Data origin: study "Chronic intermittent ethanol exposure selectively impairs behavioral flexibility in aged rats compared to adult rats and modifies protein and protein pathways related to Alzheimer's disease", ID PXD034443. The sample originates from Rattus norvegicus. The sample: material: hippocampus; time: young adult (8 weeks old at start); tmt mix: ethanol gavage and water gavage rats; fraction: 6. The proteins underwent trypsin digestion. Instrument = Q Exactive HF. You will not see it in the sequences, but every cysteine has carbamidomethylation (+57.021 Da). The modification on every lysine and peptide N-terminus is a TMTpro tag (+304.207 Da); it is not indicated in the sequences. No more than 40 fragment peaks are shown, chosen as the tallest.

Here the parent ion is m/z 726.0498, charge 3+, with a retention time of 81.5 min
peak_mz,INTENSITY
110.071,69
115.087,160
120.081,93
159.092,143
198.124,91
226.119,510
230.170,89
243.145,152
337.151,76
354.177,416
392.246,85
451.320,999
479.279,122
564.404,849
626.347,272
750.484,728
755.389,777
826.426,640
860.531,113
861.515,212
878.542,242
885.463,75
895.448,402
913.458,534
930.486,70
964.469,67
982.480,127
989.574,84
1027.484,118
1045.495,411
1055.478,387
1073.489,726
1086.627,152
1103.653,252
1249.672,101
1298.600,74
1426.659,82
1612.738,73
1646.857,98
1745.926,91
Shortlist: {"SSFEASCPQQWIK": "near certain"}
Share of listed intensity explained: 89% | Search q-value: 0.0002 | Species: Rattus norvegicus
Annotated peaks:
120.081,Imm-F
159.092,Imm-W
198.124,int PQ-28
226.119,int PQ
354.177,int PQQ
392.246,b1
451.320,y1
479.279,b2
564.404,y2
626.347,b3
750.484,y3
755.389,b4
826.426,b5
860.531,y4-18
861.515,y4-17
878.542,y4
885.463,a6
895.448,b6-18
913.458,b6
989.574,y5-17
1045.495,a7
1055.478,b7-18
1073.489,b7
1086.627,y6-17
1103.653,y6
1298.600,b9
1426.659,b10
1612.738,b11